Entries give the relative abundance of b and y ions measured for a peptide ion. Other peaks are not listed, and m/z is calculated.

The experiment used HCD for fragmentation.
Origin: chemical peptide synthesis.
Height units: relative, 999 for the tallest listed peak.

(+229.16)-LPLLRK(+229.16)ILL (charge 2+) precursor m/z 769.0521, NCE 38
245.186 50 y2
343.254 999 b1
440.307 30 b2
553.391 70 b3
590.421 140 b6(2+)
597.929 340 y8(2+)
646.963 360 b7(2+)
666.475 50 b4
703.505 410 b8(2+)
715.528 120 y4
822.576 60 b5
871.629 40 y5
984.713 30 y6
1097.797 40 y7
1194.850 819 y8

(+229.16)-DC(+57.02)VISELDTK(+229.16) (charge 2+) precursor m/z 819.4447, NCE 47
345.197 999 b1
376.276 240 y1
477.323 380 y2
505.228 919 b2
592.350 40 y3
604.296 350 b3
705.434 20 y4
717.380 120 b4
804.412 70 b5
921.509 20 y6
933.455 40 b6

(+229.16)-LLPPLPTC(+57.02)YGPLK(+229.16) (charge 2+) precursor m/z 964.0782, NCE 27
343.254 240 b1
376.276 60 y1
456.338 999 b2
553.391 40 b3
586.413 30 y3
643.434 40 y4
736.413 460 y11(2+)
763.528 70 b5
792.955 40 y12(2+)
806.497 10 y5
1164.628 60 y8
1374.765 20 y10
1471.818 150 y11
1584.902 10 y12

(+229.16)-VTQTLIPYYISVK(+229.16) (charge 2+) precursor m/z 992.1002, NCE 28
329.239 220 b1
376.276 240 y1
430.286 80 b2
475.344 70 y2
558.345 110 b3
562.376 190 y3
659.393 120 b4
675.460 50 y4
772.477 360 b5
838.524 40 y5
885.561 999 b6
982.613 30 b7
1001.587 10 y6
1098.640 709 y7
1145.677 20 b8
1211.724 100 y8
1308.740 20 b9
1324.808 50 y9
1421.824 20 b10
1425.855 30 y10
1553.914 10 y11
1654.962 30 y12

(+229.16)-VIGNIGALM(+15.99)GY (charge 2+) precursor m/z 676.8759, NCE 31
182.081 30 y1
239.103 40 y2
329.239 40 b1
386.138 170 y3
442.323 50 b2
499.222 40 y4
499.344 30 b3
613.387 250 b4
726.471 160 b5
783.493 320 b6
854.530 999 b7
967.614 350 b8
1114.649 20 b9

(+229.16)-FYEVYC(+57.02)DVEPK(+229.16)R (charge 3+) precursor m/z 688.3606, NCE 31
175.119 100 y1
315.218 355 y3(2+)
377.239 122 b1
379.740 44 y4(2+)
429.274 999 y5(2+)
486.787 44 y6(2+)
540.302 44 b2
566.803 33 y7(2+)
629.430 78 y3
648.334 55 y8(2+)
669.345 178 b3
697.869 100 y9(2+)
758.472 22 y4
762.390 55 y10(2+)
768.413 222 b4
843.922 200 y11(2+)
857.541 33 y5
931.476 111 b5
944.981 89 b11(2+)
972.568 22 y6
1091.507 22 b6
1132.598 33 y7
1206.534 322 b7
1295.661 33 y8
1305.602 22 b8
1394.730 11 y9
1434.645 67 b9

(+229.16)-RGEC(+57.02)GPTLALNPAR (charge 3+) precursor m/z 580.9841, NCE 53
172.108 20 y3(2+)
175.119 999 y1
193.639 120 b1(2+)
222.150 50 b2(2+)
229.130 280 y4(2+)
246.156 80 y2
286.671 300 b3(2+)
321.190 90 y6(2+)
343.209 380 y3
366.687 160 b4(2+)
386.271 120 b1
395.197 300 b5(2+)
443.293 40 b2
443.724 210 b6(2+)
457.252 140 y4
494.248 250 b7(2+)
550.790 70 b8(2+)
570.336 120 y5
572.335 160 b3
586.308 20 b9(2+)
641.373 160 y6
732.366 50 b4
789.388 120 b5
855.505 20 y8
886.440 20 b6
987.488 40 b7
1100.572 20 b8